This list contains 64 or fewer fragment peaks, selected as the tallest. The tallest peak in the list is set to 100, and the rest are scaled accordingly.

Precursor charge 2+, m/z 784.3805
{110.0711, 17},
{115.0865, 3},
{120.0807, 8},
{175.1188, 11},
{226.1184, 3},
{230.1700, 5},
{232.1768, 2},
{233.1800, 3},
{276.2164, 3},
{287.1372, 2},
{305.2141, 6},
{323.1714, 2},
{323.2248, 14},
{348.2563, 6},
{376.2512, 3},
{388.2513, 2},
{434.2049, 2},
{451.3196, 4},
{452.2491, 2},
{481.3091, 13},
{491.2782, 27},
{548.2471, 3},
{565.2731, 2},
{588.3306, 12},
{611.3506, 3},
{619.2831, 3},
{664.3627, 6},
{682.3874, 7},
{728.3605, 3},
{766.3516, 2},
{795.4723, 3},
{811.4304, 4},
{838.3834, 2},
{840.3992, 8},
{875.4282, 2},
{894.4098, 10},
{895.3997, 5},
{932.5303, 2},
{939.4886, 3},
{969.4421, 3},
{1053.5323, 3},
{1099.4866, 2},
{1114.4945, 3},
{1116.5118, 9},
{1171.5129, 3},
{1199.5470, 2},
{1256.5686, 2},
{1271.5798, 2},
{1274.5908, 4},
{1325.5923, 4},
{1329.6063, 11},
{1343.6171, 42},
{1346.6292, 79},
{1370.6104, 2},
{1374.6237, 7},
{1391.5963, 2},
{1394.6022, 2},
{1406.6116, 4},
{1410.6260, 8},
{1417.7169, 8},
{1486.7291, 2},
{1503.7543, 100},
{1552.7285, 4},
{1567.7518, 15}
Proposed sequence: [TMTpro]-M[Oxidation]FEFQNFER (confidence 0.90)
PTMs: a TMTpro tag on the N-terminus and oxidation on M1
Elemental formula: C65[13C]7H103N15[15N]2O20S
Theoretical neutral mass: 1566.7462 Da
Mass error: +0.2 ppm
Intensity explained: 17%
Backbone bonds with an ion: 6 of 8
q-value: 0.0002
From protein: Mitofusin-2 (Mfn2, Q8R500)
Residues: 335-343
Organism: Rattus norvegicus
Order taken from the database: N6-E8
Labelled peaks: imm F (120.0807), y1 (175.1188), y2-NH3 (287.1372), tag ion (305.2141), y3-NH3 (434.2049), b1 (452.2491), y4-NH3 (548.2471), y4 (565.2731), b3-CH4SO (664.3627), b3 (728.3605), b4-CH4SO (811.4304), y6 (840.3992), b4 (875.4282), b5-CH4SO (939.4886), y7 (969.4421), b6-CH4SO (1053.5323), y8-NH3 (1099.4866), y8 (1116.5118), precursor (1567.7518)

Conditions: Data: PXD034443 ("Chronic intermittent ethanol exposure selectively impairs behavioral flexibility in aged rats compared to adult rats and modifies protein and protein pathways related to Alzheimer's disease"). Organism: Rattus norvegicus. Conditions of this sample: material: hippocampus; time: aged (70 weeks old at start); tmt mix: ethanol gavage and water gavage rats; fraction: 23. The proteins had been digested by trypsin. Acquisition was done on Q Exactive HF.